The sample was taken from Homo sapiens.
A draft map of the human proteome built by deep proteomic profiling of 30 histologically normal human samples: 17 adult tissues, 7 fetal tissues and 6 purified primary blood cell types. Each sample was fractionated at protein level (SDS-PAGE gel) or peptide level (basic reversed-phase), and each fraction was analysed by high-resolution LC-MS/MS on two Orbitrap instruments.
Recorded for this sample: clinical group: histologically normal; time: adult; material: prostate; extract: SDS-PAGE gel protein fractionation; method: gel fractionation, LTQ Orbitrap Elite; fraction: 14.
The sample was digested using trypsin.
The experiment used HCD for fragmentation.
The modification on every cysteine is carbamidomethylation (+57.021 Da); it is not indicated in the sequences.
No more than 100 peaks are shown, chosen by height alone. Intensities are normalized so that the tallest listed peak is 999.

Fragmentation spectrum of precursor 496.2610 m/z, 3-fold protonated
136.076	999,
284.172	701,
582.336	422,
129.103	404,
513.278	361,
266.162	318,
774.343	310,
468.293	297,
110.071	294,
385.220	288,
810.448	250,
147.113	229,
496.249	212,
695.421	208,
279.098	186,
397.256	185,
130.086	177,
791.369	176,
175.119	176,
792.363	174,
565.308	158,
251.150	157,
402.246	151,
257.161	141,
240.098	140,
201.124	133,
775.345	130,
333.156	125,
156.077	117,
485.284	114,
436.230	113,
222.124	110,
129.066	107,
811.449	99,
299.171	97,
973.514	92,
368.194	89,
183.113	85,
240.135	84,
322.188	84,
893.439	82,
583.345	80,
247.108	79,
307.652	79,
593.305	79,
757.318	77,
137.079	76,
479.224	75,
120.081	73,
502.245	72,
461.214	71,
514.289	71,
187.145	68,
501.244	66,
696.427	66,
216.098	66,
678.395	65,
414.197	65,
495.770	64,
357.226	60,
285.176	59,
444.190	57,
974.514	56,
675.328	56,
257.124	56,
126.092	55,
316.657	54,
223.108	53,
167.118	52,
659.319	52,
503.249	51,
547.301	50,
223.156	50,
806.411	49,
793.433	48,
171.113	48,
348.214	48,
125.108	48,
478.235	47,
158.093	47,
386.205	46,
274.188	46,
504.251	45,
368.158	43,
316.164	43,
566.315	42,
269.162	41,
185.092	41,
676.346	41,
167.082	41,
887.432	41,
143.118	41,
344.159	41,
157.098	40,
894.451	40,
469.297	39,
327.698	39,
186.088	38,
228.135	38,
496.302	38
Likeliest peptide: [Acetyl]-KSQQYDLNALHK
Confidence: 99%
Formula: C65H103N19O21
Precursor mass error: +2.4 ppm
Share of listed intensity explained: 62%
Cleavages seen: 10 of 11
Observed mass: 1485.761 Da
Annotated peaks: y1 +K 147.113, y2 +H 284.172, y3 +L 397.256, y4 +A 468.293, y5 +N 582.336, y6 +L 695.421, y6++ 348.214, y7 +D 810.448, y8 +Y 973.514, b1 +[Acetyl]-K 171.113, b3 +SQ 386.205, y1-H2O 129.103, y1-NH3 130.086, y2-H2O 266.162, y5-NH3 565.308, y6-NH3 678.395, b2-H2O 240.135, b3-H2O 368.194, b3-NH3++ 185.092, b5-H2O 659.319, b6-H2O 774.343, b7-H2O 887.432, b8-H2O++ 501.244, b10-H2O++ 593.305, a1 143.118, int(NA-CO) 158.093, int(NA) 186.088, int(SQ) 216.098, int(LH-CO) 223.156, int(LN) 228.135, int(LH) 251.150, int(QQ) 257.124, int(YD) 279.098, int(LNA) 299.171, int(ALH) 322.188, int(SQQ) 344.159, int(DLNA) 414.197, int(NALH) 436.230, H immonium 110.071, Y immonium 136.076, Y immonium M+1 137.079, y2 M+1 285.176, y4 M+1 469.297, y5-NH3 M+1 566.315, y5 M+1 583.345, y6 M+1 696.427, b6-H2O M+1 775.345, y7 M+1 811.449, y8 M+1 974.514